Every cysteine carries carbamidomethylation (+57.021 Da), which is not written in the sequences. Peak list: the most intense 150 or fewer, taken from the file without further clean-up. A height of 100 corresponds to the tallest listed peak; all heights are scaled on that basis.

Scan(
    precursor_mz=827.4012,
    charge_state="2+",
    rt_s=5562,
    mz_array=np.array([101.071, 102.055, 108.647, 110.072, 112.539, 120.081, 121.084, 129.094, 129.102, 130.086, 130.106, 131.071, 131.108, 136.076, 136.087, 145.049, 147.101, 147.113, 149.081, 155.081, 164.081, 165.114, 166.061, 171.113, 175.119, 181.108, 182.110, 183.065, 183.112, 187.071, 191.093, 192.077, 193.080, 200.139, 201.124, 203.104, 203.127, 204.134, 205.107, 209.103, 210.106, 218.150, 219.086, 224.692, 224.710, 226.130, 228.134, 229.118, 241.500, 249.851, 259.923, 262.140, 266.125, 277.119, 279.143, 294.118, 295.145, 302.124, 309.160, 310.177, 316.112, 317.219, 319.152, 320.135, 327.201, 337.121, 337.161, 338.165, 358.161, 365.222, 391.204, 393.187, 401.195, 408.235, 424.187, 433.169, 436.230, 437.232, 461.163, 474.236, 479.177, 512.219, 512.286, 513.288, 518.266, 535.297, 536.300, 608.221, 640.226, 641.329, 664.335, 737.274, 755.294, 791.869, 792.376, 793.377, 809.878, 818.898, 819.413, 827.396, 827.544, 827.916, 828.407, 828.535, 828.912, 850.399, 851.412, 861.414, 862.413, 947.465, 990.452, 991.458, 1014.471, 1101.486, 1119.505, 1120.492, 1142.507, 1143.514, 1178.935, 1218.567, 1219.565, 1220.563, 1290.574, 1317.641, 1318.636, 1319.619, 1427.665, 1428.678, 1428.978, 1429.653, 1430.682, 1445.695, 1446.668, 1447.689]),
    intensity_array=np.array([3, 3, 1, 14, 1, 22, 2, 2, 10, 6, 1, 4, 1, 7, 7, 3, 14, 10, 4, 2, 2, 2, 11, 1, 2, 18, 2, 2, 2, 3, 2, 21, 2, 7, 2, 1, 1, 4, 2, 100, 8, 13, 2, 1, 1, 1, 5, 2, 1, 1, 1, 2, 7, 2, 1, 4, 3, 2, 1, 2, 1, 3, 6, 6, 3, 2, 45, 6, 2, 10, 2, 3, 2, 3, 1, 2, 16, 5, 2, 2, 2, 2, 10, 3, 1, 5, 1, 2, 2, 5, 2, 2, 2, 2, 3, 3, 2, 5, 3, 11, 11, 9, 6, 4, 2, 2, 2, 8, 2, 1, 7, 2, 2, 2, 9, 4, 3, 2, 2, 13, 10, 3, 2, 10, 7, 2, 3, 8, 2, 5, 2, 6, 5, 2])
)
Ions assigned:
mz,ion
147.113,y1 +K
218.150,y2 +A
365.222,y3 +F
512.286,y4 +F
641.329,y5 +E
861.414,y7 +GY
990.452,y8 +E
1119.505,y9 +E
1218.567,y10 +V
1317.641,y11 +V
1445.695,y12 +Q
791.869,y13++ +H
209.103,b2 +AH
337.161,b3 +Q
436.230,b4 +V
535.297,b5 +V
664.335,b6 +E
793.377,b7 +E
850.399,b8 +G
1142.507,b10 +YE
129.102,y1-H2O
130.086,y1-NH3
200.139,y2-H2O
201.124,y2-NH3
1101.486,y9-H2O
1427.665,y12-H2O
1428.678,y12-NH3
191.093,b2-H2O
319.152,b3-H2O
320.135,b3-NH3
518.266,b5-NH3
181.108,a2
408.235,a4
827.396,precursor++
187.071,int. EG
228.134,int. QV
229.118,int. VE
266.125,int. HQ
277.119,int. EF
295.145,int. FF
316.112,int. EEG
327.201,int. QVV
358.161,int. VEE
424.187,int. EFF
479.177,int. EEGY
101.071,imm Q
102.055,imm E
110.072,imm H
120.081,imm F
136.076,imm Y
121.084,imm F isotope
130.106,y1-H2O isotope
182.110,a2 isotope
210.106,b2 isotope
338.165,b3 isotope
437.232,b4 isotope
513.288,y4 isotope
536.300,b5 isotope
862.413,y7 isotope
991.458,y8 isotope
1143.514,b10 isotope
1219.565,y10 isotope
1220.563,y10 2nd isotope
1318.636,y11 isotope
Candidates:
  AHQVVEEGYEFFAK [0.99]
Modified residues: none
Chemical formula: C77H108N18O23
Monoisotopic mass: 1652.7835 Da
Share of listed intensity explained: 70%
Cleavages seen: 13 of 13
Neutral mass: 1652.788 Da
Stretches of unproven order: none

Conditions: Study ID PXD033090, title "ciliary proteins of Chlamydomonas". The sample derives from Chlamydomonas reinhardtii. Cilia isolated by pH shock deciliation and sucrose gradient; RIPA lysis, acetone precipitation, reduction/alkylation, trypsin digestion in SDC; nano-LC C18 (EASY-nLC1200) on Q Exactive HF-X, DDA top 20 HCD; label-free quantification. Sample details: strain: 21gr (CC-1690, mt+); genotype: wild type; material: cilia. The protease used was trypsin. MS/MS fragmentation: HCD.